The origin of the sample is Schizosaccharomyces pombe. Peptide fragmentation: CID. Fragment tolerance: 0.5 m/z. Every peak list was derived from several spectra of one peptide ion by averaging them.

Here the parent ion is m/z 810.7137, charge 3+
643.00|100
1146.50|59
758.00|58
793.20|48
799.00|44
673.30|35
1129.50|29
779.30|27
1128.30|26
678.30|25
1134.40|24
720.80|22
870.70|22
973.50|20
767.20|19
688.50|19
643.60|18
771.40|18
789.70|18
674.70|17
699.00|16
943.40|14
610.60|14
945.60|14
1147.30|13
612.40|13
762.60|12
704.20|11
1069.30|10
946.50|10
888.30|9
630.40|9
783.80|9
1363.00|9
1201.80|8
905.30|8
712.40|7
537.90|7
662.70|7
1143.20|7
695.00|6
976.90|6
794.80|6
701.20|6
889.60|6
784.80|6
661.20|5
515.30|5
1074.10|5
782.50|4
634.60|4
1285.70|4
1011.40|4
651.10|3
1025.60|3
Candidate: QTDAEETNTGVPLEGSQPNSVEK [90%]
Modifications: none | Bond coverage: 8 of 22 | Protein's organism: Schizosaccharomyces pombe | Order not shown by the fragments: Q1-E5, E6-N8, G10-V11, P12-L13, S16-Q17, P18-K23
Peak assignments: 643.00 y12++ | 1146.50 b11 | 673.30 y6 | 720.80 y14++ | 973.50 b9-NH3 | 771.40 y15++ | 943.40 y18++ | 945.60 y9 | 1147.30 b11 isotope | 1069.30 b21-H2O++ | 946.50 y9 isotope | 888.30 y8 | 537.90 y10++ | 889.60 b8